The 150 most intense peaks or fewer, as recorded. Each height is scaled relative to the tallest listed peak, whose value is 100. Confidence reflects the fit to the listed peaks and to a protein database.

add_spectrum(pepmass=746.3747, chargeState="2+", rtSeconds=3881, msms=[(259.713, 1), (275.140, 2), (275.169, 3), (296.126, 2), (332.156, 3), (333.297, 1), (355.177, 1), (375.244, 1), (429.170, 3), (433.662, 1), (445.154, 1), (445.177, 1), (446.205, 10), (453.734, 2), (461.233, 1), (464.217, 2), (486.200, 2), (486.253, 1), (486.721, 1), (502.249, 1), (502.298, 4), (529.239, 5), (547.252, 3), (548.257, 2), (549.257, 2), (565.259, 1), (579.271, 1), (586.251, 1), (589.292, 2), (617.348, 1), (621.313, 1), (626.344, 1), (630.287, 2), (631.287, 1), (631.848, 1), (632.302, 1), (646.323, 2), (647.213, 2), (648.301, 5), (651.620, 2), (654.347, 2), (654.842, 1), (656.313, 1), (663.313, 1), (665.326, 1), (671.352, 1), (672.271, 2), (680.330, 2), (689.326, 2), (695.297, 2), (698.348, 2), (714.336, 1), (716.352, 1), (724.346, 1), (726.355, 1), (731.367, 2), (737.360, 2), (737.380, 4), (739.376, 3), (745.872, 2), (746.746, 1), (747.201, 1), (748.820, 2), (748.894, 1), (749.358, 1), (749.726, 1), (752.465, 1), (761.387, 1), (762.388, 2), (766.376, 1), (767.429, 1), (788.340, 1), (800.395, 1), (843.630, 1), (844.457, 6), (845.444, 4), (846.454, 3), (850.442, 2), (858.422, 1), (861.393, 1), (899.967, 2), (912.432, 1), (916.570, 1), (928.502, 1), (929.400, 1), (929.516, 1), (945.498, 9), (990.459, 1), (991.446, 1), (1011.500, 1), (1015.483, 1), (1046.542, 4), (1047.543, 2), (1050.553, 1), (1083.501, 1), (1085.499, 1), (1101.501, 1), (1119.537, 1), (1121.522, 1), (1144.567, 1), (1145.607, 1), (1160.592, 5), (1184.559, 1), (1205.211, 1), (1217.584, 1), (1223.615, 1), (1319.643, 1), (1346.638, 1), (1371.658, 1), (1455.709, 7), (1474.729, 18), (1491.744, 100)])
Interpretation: PSFNTTLNDQVQK
Assignment confidence: firm
Next best: n/a
Chemical formula: C64H102N18O23
Precursor mass error: -1.1 ppm
Explained intensity: 58%
Protein's organism: Flavobacterium johnsoniae
Specificity: one end was not made by the enzyme
Fragment matches: 275.169 [y2+], 332.156 [b3+], 429.170 [b4-NH3+], 446.205 [b4+], 464.217 [int. FNTT], 502.298 [y4+], 529.239 [b5-H2O+], 547.252 [b5+], 548.257 [b5+ iso1], 630.287 [b6-H2O+], 631.287 [b6-H2O+ iso1], 648.301 [b6+], 689.326 [y12-NH3++], 714.336 [y6-NH3+], 731.367 [y6+], 737.380 [parent-H2O++], 761.387 [b7+], 844.457 [y7+], 945.498 [y8+], 990.459 [b9+], 1046.542 [y9+], 1047.543 [y9+ iso1], 1101.501 [b10-NH3+], 1160.592 [y10+], 1217.584 [b11+], 1491.744 [parent+]

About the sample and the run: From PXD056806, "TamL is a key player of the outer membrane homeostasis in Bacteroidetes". Sampled organism(s): Flavobacterium johnsoniae. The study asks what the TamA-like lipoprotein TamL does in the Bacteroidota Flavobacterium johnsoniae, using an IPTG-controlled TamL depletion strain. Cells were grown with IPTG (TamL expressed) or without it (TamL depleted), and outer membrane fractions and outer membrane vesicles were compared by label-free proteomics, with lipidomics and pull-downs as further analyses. Recorded for this sample: medium: CYE medium. Proteolysis was carried out with trypsin. Note that the instrument was timsTOF Pro.